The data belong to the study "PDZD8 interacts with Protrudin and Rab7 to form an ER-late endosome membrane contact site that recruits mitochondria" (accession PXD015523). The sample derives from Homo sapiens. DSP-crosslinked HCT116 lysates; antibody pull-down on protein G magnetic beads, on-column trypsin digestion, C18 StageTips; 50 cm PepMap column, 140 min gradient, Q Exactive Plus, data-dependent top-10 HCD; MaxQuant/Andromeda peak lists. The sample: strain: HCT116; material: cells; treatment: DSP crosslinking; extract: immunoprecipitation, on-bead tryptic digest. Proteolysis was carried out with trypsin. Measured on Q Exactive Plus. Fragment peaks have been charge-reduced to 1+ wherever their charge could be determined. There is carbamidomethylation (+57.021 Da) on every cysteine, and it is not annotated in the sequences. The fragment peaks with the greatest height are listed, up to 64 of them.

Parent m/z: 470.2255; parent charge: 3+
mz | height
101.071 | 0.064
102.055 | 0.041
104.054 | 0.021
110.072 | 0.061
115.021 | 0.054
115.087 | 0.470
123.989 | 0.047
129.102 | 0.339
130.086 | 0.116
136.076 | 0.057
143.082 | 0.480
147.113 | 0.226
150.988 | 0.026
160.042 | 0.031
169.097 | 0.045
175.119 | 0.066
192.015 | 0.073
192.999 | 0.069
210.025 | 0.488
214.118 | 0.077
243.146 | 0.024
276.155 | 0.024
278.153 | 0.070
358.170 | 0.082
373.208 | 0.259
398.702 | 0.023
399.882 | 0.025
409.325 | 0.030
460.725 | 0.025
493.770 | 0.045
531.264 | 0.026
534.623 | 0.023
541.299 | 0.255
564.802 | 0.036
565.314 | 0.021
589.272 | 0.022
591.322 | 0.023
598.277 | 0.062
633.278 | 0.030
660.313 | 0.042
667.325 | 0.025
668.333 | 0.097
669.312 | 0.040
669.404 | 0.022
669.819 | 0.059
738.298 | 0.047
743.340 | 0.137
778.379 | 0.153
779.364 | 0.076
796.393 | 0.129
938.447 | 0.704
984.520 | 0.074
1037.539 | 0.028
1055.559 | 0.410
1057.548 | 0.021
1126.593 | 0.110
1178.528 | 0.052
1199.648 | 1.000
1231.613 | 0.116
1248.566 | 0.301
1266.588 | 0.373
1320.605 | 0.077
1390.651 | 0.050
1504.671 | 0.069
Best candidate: AAAQMEKQGDGFR [40%] / anything else [60%]
Annotation: 175.119 y1; 598.277 y10 2+; 1266.588 y11; 669.312 y12 2+; 143.082 b2; 214.118 b3; 1178.528 y10-NH3; 589.272 y10-H2O 2+; 1248.566 y11-H2O; 1320.605 y12-NH3; 660.313 y12-H2O 2+; 115.087 a2; 101.071 Q immonium; 102.055 E immonium; 104.054 M immonium; 669.819 y12 2+ isotope